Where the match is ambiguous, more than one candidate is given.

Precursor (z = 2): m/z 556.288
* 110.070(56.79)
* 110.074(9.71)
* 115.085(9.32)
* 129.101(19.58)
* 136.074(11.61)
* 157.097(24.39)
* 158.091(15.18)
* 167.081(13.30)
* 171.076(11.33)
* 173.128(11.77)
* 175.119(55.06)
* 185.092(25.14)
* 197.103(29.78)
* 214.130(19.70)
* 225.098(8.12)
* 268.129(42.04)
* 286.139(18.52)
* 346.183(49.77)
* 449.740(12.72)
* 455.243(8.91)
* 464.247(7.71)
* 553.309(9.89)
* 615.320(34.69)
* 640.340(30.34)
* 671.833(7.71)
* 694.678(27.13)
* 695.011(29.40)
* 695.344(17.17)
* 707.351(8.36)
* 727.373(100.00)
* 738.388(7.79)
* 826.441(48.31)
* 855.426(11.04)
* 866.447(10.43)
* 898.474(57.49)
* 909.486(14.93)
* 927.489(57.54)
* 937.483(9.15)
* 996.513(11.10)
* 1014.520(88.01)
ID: PSTVSSSYKR
Reliability: strong
Chemical formula: C47H78N14O17
Matched intensity: 56%
Bonds covered: 7 of 9
Protein: Neurofilament medium polypeptide (NEFM, P07197)
Protein positions: 45-54
Taxon: Homo sapiens
Residues the ladder does not order: S7-K9
Fragment matches: 175.119: y1; 553.309: y4; 640.340: y5; 727.373: y6; 826.441: y7; 927.489: y8; 464.247: y8++; 1014.520: y9; 185.092: b2; 286.139: b3; 158.091: y1-NH3; 909.486: y8-H2O; 455.243: y8-H2O++; 996.513: y9-H2O; 167.081: b2-H2O; 268.129: b3-H2O; 157.097: a2; 136.074: immonium Y

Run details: Sampled organism(s): Homo sapiens. Conditions of this sample: clinical group: histologically normal; time: adult; material: spinal cord; extract: basic reversed-phase peptide fractionation; method: basic reversed-phase fractionation, LTQ Orbitrap Elite; fraction: 18. How were the ions fragmented? By HCD.